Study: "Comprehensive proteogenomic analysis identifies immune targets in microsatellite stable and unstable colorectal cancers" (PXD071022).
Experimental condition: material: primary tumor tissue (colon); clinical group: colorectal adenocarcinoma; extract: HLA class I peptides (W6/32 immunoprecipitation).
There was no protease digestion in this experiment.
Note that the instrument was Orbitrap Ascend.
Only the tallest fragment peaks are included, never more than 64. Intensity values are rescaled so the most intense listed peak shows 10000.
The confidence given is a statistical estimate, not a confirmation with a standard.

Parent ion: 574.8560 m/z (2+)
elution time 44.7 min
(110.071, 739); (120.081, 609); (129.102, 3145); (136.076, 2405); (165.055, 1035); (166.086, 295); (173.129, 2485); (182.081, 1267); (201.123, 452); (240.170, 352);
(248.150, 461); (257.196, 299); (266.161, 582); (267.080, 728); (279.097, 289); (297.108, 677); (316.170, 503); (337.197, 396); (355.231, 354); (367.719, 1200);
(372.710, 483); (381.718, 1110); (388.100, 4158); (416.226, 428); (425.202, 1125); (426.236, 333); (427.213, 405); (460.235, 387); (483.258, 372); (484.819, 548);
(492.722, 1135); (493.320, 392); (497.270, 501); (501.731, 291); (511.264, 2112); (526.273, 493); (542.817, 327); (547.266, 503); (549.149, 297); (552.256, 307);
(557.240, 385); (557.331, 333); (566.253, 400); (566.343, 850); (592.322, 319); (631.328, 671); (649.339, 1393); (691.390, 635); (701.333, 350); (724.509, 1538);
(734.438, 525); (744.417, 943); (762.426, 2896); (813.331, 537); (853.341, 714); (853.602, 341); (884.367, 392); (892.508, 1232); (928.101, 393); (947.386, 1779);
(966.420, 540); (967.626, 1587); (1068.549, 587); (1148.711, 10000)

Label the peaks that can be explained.
182.081: y1+ +Y, 297.108: y2+ +D, 425.202: y3+ +K, 892.508: y7+, 257.196: b2+ +KK, 724.509: b6+, 967.626: b8+ +KD, 279.097: y2-H2O+, 240.170: b2-NH3+, 566.343: precursor-NH3++, 136.076: immonium Y

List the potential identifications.
KKLQLIKDY (0.99)

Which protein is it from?
14-3-3 protein theta (YWHAQ, P27348), residues 74 to 82.

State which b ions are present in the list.
b2, b6 and b8.